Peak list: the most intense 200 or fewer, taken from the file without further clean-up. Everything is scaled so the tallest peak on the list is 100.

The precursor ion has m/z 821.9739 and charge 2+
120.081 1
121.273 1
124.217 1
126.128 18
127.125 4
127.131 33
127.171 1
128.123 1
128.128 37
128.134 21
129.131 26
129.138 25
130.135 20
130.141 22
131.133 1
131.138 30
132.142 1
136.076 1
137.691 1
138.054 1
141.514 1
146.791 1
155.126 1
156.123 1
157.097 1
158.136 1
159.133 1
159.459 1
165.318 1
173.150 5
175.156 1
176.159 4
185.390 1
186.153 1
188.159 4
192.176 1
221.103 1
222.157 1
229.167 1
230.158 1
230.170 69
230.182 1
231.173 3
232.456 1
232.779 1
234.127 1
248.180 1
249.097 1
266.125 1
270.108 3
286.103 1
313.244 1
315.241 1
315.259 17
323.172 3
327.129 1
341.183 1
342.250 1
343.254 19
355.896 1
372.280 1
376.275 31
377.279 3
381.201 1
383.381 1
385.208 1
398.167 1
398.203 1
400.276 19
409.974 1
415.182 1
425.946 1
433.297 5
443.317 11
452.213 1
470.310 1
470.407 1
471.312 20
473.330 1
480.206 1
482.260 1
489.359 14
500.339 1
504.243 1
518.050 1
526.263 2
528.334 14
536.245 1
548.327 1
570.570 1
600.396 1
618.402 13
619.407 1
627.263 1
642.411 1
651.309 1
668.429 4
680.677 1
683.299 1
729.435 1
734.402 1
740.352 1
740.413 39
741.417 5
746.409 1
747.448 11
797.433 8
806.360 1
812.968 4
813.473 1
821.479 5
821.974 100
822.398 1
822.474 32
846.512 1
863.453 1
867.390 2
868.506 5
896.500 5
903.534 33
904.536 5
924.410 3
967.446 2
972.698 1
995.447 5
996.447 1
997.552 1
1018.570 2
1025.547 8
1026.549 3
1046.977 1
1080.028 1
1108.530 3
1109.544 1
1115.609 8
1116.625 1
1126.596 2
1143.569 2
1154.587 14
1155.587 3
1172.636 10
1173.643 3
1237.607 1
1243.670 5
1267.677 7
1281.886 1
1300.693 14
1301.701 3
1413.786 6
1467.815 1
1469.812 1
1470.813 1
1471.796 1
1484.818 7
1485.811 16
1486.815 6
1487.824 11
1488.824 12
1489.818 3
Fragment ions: 376.275 [y1 +K(tmt)]; 489.359 [y2 +I]; 618.402 [y3 +E]; 747.448 [y4 +E]; 846.512 [y5 +V]; 903.534 [y6 +G]; 1018.570 [y7 +D]; 1115.609 [y8 +P]; 1172.636 [y9 +G]; 1243.670 [y10 +A]; 1300.693 [y11 +G]; 343.254 [b1 +(tmt)-L]; 400.276 [b2 +G]; 471.312 [b3 +A]; 528.334 [b4 +G]; 740.413 [b6 +PD]; 797.433 [b7 +G]; 896.500 [b8 +V]; 1025.547 [b9 +E]; 1154.587 [b10 +E]; 1267.677 [b11 +I]; 600.396 [y3-H2O]; 729.435 [y4-H2O]; 315.259 [a1]; 372.280 [a2]; 443.317 [a3]; 500.339 [a4]; 868.506 [a8]; 997.552 [a9]; 1126.596 [a10]; 812.968 [prec-H2O²⁺]; 821.974 [prec²⁺]; 157.097 [int(GV)]; 270.108 [int(GPD)]; 327.129 [int(GPDG)]; 415.182 [int(GVEE)]; 627.263 [int(PDGVEE)]; 230.170 [whole tag]; 126.128 [reporter]; 127.125 [reporter]; 127.131 [reporter]; 128.123 [reporter]; 128.128 [reporter]; 128.134 [reporter]; 129.131 [reporter]; 129.138 [reporter]; 130.135 [reporter]; 130.141 [reporter]; 131.133 [reporter]; 131.138 [reporter]; 132.142 [reporter 13C]; 231.173 [whole tag 13C]; 377.279 [y1 13C]; 619.407 [y3 13C]; 741.417 [b6 13C]; 813.473 [prec-H2O²⁺ 13C]; 822.474 [prec²⁺ 13C]; 904.536 [y6 13C]; 1026.549 [b9 13C]; 1155.587 [b10 13C]; 1173.643 [y9 13C]; 1301.701 [y11 13C]
Peptide call: (tmt)-LGAGPDGVEEIK(tmt), probability 99%
Monoisotopic mass: 1641.9343 Da
Precursor mass error: -0.7 ppm
Explained intensity: 82%
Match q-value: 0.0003
From protein: Ribosomal protein S6 kinase alpha-3 (RPS6KA3, P51812)
Organism: Homo sapiens
Precursor neutral mass: 1641.933 Da

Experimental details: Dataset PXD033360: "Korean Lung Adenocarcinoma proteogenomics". Sample organism: Homo sapiens. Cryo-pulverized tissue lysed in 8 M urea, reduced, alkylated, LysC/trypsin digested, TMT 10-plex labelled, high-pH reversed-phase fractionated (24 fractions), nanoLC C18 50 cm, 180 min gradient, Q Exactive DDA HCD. Sample conditions: material: lung tissue; clinical group: never-smoker lung adenocarcinoma without EGFR or ALK alteration; extract: tryptic peptides, high-pH reversed-phase fraction, global proteome; fraction: 8. Enzymatic digestion was performed using trypsin. These are HCD spectra acquired on Q Exactive.